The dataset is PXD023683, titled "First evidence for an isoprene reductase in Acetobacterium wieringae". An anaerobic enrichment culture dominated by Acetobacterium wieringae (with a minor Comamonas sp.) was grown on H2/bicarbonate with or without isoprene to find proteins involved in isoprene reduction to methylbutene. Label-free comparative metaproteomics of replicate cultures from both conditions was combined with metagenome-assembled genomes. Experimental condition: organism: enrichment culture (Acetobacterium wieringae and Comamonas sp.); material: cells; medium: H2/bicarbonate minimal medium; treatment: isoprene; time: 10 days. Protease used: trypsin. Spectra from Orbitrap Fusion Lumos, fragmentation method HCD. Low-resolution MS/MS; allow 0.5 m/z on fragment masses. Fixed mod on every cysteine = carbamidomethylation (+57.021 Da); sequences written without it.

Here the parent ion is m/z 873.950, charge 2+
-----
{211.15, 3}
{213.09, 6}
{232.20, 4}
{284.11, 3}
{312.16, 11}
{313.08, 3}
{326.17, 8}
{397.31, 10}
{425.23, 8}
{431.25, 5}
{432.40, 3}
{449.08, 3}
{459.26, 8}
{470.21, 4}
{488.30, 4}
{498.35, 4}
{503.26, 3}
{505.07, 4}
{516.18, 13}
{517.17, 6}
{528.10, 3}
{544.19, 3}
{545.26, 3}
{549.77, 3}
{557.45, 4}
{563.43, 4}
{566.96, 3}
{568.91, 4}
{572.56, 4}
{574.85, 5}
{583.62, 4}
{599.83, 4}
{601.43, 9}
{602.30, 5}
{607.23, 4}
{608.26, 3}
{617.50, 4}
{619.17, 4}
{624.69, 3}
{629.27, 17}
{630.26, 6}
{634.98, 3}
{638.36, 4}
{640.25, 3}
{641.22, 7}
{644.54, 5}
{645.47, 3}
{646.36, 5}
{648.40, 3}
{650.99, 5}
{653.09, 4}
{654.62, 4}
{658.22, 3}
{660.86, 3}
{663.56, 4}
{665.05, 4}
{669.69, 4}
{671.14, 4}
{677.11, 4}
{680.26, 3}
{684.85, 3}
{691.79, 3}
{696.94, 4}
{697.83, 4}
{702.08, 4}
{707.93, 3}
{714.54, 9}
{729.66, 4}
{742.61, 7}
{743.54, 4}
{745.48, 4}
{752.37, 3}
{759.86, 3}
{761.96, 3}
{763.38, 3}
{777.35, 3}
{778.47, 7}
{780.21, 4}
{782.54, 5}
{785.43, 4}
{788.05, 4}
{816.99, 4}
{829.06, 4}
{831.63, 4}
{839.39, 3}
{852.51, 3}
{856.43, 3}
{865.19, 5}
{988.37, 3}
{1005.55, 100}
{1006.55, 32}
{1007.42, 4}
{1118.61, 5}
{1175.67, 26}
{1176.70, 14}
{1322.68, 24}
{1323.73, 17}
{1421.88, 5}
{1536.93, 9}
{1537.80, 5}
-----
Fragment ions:
232.20 y2 +GR
545.26 y5 +LAE
646.36 y6 +T
777.35 y7 +M
1005.55 y9 +PM
1118.61 y10 +I
1175.67 y11 +G
1322.68 y12 +F
1536.93 y14 +DV
211.15 b2 +IP
326.17 b3 +D
425.23 b4 +V
629.27 b6 +FG
397.31 a4
601.43 a6
714.54 a7
630.26 b6+i
1006.55 y9+i
1176.70 y11+i
1323.73 y12+i
1537.80 y14+i
Rank 1: IPDVFGIPMMTLAEGR
Match confidence: 99%
Other candidates: none close
Mods: none
Elemental formula: C78H127N19O22S2
Intensity explained: 49%
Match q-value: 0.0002
Observed mass: 1745.885 Da